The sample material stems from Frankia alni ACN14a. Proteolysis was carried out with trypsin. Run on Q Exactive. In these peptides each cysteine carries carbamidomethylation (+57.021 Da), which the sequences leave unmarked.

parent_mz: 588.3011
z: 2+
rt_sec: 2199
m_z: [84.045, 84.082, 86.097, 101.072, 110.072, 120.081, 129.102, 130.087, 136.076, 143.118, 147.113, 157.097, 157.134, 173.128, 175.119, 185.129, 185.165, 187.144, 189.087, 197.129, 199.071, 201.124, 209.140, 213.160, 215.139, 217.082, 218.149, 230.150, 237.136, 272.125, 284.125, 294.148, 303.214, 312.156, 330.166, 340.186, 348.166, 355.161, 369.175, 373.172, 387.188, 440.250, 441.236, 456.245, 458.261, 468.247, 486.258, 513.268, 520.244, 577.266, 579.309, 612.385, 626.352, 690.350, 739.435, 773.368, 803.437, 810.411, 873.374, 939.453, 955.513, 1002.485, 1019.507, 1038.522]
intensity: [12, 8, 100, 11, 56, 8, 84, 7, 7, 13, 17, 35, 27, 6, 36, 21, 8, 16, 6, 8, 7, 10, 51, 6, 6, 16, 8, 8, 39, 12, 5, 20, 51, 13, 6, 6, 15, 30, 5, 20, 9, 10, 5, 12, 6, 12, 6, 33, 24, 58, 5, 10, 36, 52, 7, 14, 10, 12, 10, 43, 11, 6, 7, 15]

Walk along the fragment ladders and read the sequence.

For precursor m/z 588.3011 and charge 2+: neutral mass 1174.588 Da.

The y ladder begins at 19.018 (water plus a proton) and is read from the C-terminus:
y1 147.113: +128.095 = K
y2 294.148: +147.035 = M(+15.99)
y4 520.244: +226.096 = possibly E + P (order not shown)
y5 577.266: +57.022 = G
y6 690.350: +113.084 = L/I
y7 803.437: +113.087 = L/I
y9 1019.507: +216.070 = possibly D + T, or E + S (order not shown)
The whole peptide (MH+) lies 156.09 above the last y ion, matching possibly R, or G + V (order not shown)

b ladder from the N-terminus, baseline proton = 1.007:
b? 157.097: +156.090 = possibly R, or G + V (order not shown)
b? 272.125: +115.028 = D
b? 373.172: +101.047 = T
b? 486.258: +113.086 = L/I

What the steps support is <gap 156.090>DTLLG<gap 226.096>M[Oxidation]K; they leave the rest open. Read L as L or I.

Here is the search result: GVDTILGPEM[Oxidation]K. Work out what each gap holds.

156.090 = GV (calculated 156.090)
226.096 = PE (calculated 226.095)
The peptide's calculated mass is 1174.590 Da.

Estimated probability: 99%
What each peak is: 86.097 immonium L/I; 129.102 a2; 577.266 y5; 690.350 y6; 626.352 y6-CH4SO; 157.097 b2; 513.268 y5-CH4SO; 355.161 b4-H2O; 520.244 y4; 373.172 b4; 294.148 y2; 147.113 y1; 217.082 int(DT); 187.144 int(TI-CO); 312.156 int(DTI-H2O); 468.247 b5-H2O; 272.125 b3; 84.045 immonium E-H2O; 456.245 y4-CH4SO; 955.513 y9-CH4SO; 803.437 y7; 84.082 immonium K-NH3; 230.150 y2-CH4SO; 197.129 int(TI-H2O); 1019.507 y9; 130.087 y1-NH3; 739.435 y7-CH4SO; 199.071 int(DT-H2O); 486.258 b5; 215.139 int(TI); 458.261 a5; 1002.485 y9-NH3; 189.087 int(DT-CO); 330.166 int(DTI); 284.125 int(GPE)